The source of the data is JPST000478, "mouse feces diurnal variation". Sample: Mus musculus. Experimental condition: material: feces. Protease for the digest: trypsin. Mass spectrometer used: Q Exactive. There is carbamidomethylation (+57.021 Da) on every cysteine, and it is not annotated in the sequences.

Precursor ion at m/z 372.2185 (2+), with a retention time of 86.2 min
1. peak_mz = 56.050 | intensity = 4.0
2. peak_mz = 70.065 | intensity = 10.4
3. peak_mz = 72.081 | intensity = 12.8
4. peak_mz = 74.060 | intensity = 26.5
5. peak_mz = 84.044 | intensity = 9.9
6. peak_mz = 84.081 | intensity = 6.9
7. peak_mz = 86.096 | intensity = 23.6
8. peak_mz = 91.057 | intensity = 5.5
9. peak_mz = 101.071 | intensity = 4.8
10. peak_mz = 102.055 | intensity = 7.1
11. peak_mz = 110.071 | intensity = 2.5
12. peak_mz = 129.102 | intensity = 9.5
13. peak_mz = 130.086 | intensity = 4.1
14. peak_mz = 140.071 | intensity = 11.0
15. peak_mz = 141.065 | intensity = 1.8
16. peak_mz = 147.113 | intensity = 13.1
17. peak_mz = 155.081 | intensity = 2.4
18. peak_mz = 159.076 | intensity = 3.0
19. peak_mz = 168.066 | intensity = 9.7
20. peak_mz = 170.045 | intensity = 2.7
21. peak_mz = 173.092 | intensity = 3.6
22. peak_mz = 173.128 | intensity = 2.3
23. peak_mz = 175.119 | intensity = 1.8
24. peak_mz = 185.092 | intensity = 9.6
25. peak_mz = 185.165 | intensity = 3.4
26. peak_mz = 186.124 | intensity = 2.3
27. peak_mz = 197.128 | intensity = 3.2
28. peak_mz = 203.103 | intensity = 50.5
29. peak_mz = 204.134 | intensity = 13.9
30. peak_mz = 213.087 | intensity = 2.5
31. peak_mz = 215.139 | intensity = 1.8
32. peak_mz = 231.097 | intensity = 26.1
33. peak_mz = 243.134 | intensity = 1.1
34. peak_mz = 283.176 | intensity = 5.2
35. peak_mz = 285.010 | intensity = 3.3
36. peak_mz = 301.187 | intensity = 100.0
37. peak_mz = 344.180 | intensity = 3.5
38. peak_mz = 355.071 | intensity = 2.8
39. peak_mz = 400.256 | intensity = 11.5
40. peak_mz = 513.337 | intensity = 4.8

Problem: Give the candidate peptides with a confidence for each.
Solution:
1) TEIVPGK - 0.95

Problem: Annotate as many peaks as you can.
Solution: Imm-P = 70.065, Imm-V = 72.081, a1 = 74.060, Imm-E-H2O = 84.044, Imm-K-NH3 = 84.081, Imm-L/I = 86.096, Imm-E = 102.055, y1-H2O = 129.102, y1-NH3 = 130.086, y1 = 147.113, internal-PG = 155.081, y2-H2O = 186.124, internal-VP = 197.128, a2 = 203.103, y2 = 204.134, b2-H2O = 213.087, internal-EI-CO = 215.139, b2 = 231.097, internal-EI = 243.134, y3-H2O = 283.176, y3 = 301.187, b3 = 344.180, y4 = 400.256, y5 = 513.337

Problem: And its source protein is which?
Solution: Mucin-2 (Muc2, Q80Z19), residues 4303 to 4309 (not unique: other genes encoding it, 1).

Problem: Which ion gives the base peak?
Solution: m/z 301.187 corresponds to y3, i.e. the last 3 residues (PGK), charge 1+.

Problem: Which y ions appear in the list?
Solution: y1, y2, y3, y4 and y5.

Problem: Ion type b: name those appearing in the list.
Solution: b2 and b3.